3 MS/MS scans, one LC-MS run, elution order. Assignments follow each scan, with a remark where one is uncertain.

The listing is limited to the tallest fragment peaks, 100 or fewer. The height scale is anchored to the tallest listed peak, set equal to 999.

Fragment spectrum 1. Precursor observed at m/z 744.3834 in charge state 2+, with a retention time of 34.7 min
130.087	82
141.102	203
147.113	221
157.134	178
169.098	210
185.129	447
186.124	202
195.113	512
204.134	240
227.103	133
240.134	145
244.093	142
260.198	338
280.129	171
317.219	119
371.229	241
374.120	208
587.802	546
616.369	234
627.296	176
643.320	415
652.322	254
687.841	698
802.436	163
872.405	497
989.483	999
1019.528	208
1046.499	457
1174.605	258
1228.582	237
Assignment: IAEKDEE(cam)IDQLK, probability 0.50; IAEK(cam)DEEIDQLK, probability 0.10; IAEKDE(cam)EIDQLK, probability 0.10; IAEKD(cam)EEIDQLK, probability 0.05
Explained peaks, taking the likeliest candidate: 130.087 (y1-NH3), 147.113 (y1), 157.134 (a2), 185.129 (b2), 244.093 (DQ internal), 260.198 (y2), 371.229 (y3-NH3), 587.802 (y9++), 616.369 (y5), 643.320 (y10-H2O++), 652.322 (y10++), 687.841 (y11++), 802.436 (y6), 872.405 (b7), 1046.499 (y8), 1174.605 (y9), 1228.582 (b10)

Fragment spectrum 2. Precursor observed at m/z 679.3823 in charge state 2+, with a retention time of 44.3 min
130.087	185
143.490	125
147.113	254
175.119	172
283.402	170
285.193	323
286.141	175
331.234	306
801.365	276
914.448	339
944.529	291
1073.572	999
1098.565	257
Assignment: KK(fo)EEEELIALK, probability 0.40; K(fo)KEEEELIALK, probability 0.35; (fo)-KKEEEELIALK, probability 0.15
Explained peaks, taking the likeliest candidate: 130.087 (y1-NH3), 147.113 (y1), 285.193 (b2), 286.141 (K(fo)E internal), 331.234 (y3), 801.365 (b6), 914.448 (b7), 944.529 (y8), 1073.572 (y9), 1098.565 (b9)

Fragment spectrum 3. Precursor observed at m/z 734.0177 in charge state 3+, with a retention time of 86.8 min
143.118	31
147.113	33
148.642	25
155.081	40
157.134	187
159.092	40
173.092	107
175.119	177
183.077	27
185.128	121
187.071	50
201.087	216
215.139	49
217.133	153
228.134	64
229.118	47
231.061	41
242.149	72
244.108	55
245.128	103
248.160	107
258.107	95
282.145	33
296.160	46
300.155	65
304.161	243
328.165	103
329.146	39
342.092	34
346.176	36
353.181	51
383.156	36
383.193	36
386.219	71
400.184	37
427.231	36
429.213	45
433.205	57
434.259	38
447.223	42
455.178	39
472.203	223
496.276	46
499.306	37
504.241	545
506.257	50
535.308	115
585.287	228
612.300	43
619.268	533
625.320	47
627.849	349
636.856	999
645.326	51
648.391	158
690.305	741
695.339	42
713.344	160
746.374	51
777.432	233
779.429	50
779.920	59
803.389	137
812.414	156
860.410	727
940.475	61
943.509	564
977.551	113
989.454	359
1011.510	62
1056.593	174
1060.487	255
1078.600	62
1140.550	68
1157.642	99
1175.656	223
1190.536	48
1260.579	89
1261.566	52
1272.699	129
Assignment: N(deam)DLQLQVQAEAEGLADAEER, probability 0.98
Cleavages seen: 17 of 19
Taxon: Mus musculus
Explained peaks: 157.134 (LA-CO internal), 173.092 (AE-CO internal), 175.119 (y1), 183.077 (AE-H2O internal), 185.128 (LA internal), 187.071 (EG internal), 201.087 (AE internal), 228.134 (QV internal), 229.118 (DL internal), 231.061 (b2), 242.149 (LQ internal), 244.108 (y4-NH3++), 258.107 (AEG internal), 282.145 (EGL-H2O internal), 300.155 (EGL internal), 304.161 (y2), 329.146 (QAE internal), 400.184 (QAEA internal), 427.231 (QVQA internal), 433.205 (y3), 455.178 (b4-NH3), 472.203 (b4), 504.241 (y4), 585.287 (b5), 619.268 (y5), 690.305 (y6), 695.339 (b6-H2O), 713.344 (b6), 803.389 (y7), 812.414 (b7), 860.410 (y8), 940.475 (b8), 989.454 (y9), 1011.510 (b9), 1060.487 (y10), 1140.550 (b10), 1260.579 (y12)

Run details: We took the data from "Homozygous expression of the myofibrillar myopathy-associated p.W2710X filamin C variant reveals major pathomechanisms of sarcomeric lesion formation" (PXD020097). Taxon: Mus musculus. Experimental condition: material: soleus muscle fiber sarcoplasm, laser-microdissected; extract: tryptic digest. Enzyme used for proteolysis: trypsin. MS instrument: Q Exactive.